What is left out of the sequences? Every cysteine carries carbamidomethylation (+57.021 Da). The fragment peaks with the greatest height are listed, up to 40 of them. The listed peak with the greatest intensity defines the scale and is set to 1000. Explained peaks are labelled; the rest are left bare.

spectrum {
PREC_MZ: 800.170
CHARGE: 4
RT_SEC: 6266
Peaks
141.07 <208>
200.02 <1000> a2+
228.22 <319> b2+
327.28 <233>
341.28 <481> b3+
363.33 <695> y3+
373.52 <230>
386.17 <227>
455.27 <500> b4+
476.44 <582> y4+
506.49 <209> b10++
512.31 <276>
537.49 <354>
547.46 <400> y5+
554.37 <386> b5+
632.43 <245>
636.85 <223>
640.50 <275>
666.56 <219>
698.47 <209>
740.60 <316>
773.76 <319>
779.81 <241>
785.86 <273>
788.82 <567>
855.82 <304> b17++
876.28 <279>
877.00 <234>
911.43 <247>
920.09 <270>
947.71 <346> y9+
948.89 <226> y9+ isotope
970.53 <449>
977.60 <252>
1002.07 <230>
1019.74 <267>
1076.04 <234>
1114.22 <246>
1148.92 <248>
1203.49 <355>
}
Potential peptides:
#1 NLINVLDTGAANLTNADLNLEAANSQALSTR (confidence 0.90)
PTMs: none; Formula: C133H225N41O50; Matched intensity: 41%; Backbone bonds with an ion: 10 of 30; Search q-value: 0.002; Precursor neutral mass: 3196.651 Da

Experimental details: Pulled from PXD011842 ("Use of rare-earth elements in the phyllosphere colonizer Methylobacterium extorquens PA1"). The sample under study is from Methylorubrum extorquens PA1. Experimental condition: strain: PA1; material: bacterial cells. Protein cleavage by trypsin. Spectra were recorded on Orbitrap Fusion using HCD fragmentation. Fragments were measured at unit resolution, so match them within 0.5 m/z.